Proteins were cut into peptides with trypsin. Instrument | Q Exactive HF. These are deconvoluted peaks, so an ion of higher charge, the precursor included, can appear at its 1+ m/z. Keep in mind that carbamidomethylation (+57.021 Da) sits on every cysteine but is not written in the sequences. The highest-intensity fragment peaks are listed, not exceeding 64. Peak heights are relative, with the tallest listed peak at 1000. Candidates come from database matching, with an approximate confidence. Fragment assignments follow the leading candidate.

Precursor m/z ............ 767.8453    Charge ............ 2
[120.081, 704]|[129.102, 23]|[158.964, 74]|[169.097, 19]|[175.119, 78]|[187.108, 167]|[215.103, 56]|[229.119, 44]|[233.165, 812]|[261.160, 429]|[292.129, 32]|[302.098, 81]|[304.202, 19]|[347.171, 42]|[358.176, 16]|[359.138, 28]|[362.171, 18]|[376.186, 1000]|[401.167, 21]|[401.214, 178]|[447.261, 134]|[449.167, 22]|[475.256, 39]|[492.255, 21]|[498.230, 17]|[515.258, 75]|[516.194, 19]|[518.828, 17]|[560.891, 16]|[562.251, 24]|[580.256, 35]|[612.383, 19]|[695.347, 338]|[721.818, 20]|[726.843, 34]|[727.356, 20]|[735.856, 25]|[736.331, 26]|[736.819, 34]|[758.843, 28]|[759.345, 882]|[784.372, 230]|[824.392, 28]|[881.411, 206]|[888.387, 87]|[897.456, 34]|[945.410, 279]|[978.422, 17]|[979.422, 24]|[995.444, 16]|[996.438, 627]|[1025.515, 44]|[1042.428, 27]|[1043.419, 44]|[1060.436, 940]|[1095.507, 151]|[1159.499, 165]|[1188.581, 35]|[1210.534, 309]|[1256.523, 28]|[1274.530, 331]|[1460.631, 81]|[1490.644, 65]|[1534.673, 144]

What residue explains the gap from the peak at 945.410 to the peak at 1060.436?
Between the peaks lies a gap of 115.026, matching asparagine (N) with deamidation, for which the residue mass is 115.027.

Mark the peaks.
120.081 Imm-F, 175.119 y1, 187.108 DV-CO internal, 215.103 DV internal, 229.119 LD internal, 233.165 a2, 261.160 b2, 302.098 N(+0.98)GE internal, 358.176 b3-H2O, 359.138 PM(+15.99)N internal, 376.186 b3, 401.167 VN(+0.98)GE internal, 401.214 y3, 447.261 a4, 475.256 b4, 498.230 y4-NH3, 515.258 y4, 580.256 y10++, 695.347 y6-CH4SO, 758.843 precursor-H2O++, 759.345 y6, 824.392 y7-CH4SO, 881.411 y8-CH4SO, 888.387 y7, 945.410 y8, 996.438 y9-CH4SO, 1042.428 y9-H2O, 1043.419 y9-NH3, 1060.436 y9, 1095.507 y10-CH4SO, 1159.499 y10, 1210.534 y11-CH4SO, 1256.523 y11-H2O, 1274.530 y11

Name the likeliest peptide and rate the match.
1) FLDVN(+0.98)GEPM(+15.99)NPER [95%]
2) FLDVN(+0.98)GEP(+15.99)MNPER [5%]

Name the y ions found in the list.
y1, y3, y4, y6, y7, y8, y9, y10 and y11.

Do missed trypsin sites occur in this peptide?
Missed cleavages: none.

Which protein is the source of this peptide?
A-type ATP synthase subunit B (atpB, A0A060HSU8), residues 113 to 125.